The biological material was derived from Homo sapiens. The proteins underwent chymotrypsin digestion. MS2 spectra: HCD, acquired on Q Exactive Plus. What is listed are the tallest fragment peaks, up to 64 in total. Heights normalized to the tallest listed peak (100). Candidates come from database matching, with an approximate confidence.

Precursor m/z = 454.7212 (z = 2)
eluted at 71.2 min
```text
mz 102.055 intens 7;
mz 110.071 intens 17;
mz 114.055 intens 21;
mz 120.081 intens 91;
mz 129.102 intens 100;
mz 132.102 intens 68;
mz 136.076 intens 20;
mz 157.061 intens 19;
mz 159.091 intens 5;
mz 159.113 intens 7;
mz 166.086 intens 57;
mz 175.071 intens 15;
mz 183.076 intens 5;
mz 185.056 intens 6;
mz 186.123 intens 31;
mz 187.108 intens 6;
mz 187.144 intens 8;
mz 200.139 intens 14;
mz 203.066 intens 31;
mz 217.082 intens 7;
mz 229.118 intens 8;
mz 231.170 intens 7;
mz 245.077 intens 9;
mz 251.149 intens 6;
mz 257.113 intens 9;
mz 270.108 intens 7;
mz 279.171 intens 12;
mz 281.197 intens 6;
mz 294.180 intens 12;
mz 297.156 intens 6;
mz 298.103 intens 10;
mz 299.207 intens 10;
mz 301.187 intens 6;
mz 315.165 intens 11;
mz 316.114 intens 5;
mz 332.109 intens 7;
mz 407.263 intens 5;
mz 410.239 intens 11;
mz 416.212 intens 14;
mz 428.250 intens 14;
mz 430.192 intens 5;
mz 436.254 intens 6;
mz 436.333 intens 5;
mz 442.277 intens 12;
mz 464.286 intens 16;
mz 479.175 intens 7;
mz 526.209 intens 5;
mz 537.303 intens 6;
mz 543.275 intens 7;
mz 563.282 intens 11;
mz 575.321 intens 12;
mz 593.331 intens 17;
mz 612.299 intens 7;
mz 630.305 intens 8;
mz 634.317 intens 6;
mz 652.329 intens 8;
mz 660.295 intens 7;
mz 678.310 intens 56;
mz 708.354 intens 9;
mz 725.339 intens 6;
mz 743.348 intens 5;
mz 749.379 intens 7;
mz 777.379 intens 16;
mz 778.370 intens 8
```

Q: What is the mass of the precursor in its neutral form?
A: 907.428 Da = 2 × (m/z − 1.00728).

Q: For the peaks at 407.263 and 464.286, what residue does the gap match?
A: For a gap of 57.023, the match is glycine (G), with residue mass 57.021.

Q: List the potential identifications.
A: (ac)-ASDEGKLF - 0.99

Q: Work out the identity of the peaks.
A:
imm E: 102.055
b1: 114.055
imm F: 120.081
y1: 166.086
b2-H2O: 183.076
y2: 279.171
int EGK-H2O: 297.156
b3-H2O: 298.103
int GKL: 299.207
int EGK: 315.165
b3: 316.114
int SDE: 332.109
y3: 407.263
int EGKL: 428.250
int DEGK: 430.192
y4: 464.286
y5-H2O: 575.321
y5: 593.331
y6: 708.354
b7-H2O: 725.339
b7: 743.348
y7-H2O: 777.379
y7-NH3: 778.370

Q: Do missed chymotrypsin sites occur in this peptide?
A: Total missed: 1 (after L7).